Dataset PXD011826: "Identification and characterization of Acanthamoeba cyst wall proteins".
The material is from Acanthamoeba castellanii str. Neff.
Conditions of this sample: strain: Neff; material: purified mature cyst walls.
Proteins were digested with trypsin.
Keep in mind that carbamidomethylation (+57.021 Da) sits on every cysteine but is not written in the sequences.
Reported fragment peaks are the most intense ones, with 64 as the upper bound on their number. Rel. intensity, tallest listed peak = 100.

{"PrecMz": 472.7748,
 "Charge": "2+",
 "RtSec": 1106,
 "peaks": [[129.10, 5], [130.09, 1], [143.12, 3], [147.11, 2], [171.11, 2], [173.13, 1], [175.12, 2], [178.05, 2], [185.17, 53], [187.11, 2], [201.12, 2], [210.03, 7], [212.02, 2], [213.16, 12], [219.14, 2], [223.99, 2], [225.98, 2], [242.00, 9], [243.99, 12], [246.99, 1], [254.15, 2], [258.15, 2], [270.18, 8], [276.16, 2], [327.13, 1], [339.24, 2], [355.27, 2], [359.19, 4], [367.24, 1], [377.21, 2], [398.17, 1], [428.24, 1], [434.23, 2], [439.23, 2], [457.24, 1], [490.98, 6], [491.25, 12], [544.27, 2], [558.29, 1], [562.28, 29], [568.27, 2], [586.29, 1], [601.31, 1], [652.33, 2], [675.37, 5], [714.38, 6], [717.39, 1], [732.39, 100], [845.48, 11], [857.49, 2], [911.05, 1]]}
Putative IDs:
  VIGIAGGTEK | 99%
Elemental formula: C41H73N11O14
Monoisotopic mass: 943.5338 Da
Mass error: +1.3 ppm
Cleavages seen: 9 of 9
Protein: Oxidoreductase, zincbinding dehydrogenase superfamily protein (ACA1_315630, L8GYF9)
Location: 183-192
Organism: Acanthamoeba castellanii
Fragment matches: y8 (732.39) | a2 (185.17) | y6 (562.28) | y5 (491.25) | b2 (213.16) | y9 (845.48) | b3 (270.18) | y8-H2O (714.38) | y7 (675.37) | y1-H2O (129.10) | y3-H2O (359.19) | IG-CO internal (143.12) | y3 (377.21) | y4 (434.23) | y2 (276.16) | y6-H2O (544.27) | y1 (147.11) | y2-H2O (258.15) | IG internal (171.11) | y1-NH3 (130.09)